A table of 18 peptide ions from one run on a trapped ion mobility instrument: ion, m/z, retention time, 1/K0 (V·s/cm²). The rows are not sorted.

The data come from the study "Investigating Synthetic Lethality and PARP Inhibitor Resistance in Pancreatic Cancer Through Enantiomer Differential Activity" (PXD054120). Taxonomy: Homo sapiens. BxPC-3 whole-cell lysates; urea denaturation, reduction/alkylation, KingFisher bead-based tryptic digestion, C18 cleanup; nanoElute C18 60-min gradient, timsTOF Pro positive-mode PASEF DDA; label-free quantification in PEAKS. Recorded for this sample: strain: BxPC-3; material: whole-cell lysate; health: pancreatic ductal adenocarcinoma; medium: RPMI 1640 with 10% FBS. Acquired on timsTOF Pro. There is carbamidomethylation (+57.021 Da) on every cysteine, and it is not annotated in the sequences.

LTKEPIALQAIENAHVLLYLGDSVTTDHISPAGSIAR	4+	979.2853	53.4	1.190
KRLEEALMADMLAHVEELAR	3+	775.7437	50.9	1.061
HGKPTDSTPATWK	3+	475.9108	14.2	0.797
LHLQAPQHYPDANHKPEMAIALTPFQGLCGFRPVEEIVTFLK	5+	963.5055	54.8	1.180
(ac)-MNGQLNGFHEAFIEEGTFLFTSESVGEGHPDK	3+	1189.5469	58.8	1.334
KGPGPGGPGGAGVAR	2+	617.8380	15.0	0.966
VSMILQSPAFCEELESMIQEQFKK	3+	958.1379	57.6	1.108
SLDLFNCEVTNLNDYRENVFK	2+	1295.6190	49.0	1.291
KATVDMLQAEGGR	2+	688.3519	21.4	0.968
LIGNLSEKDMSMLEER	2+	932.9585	36.4	1.166
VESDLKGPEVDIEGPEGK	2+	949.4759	29.1	1.121
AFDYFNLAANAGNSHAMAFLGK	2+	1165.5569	47.5	1.284
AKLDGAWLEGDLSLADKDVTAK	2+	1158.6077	40.6	1.294
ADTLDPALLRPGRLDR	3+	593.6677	31.7	0.816
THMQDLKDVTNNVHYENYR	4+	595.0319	26.3	0.871
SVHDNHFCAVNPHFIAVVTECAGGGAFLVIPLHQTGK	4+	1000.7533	47.8	1.177
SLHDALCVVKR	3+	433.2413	21.8	0.748
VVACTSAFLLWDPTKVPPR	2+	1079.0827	46.3	1.287